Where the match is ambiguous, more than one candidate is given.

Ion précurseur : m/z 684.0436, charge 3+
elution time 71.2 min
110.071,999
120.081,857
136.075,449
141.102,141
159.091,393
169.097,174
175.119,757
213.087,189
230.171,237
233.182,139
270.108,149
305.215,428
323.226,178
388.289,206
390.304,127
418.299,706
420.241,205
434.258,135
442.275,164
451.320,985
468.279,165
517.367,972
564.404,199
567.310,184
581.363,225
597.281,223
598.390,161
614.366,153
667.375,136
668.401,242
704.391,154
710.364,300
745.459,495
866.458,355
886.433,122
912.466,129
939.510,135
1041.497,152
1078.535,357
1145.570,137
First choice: (+304.21)-IVPMLNPDGVINGNHR
Estimated confidence: confident, 99%
Monoisotopic mass: 2049.1114 Da
Precursor error: -1.2 ppm
Matched intensity: 48%
Bond coverage: 8 of 15
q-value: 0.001
Taxon: Homo sapiens
Precursor neutral mass: 2049.109 Da
Fragment matches:
imm(H)	110.07
y1	175.12
int. PD	213.09
int. PDG	270.11
cleaved tag	305.22
a1	390.30
b1	418.30
b2	517.37
y5	597.28
y6	710.36
b4	745.46
y8	866.46
y10	1078.54

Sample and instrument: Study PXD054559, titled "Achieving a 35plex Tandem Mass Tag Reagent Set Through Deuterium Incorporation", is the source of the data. The specimen is from Homo sapiens. The sample: material: cells. enzyme=trypsin. These are HCD spectra.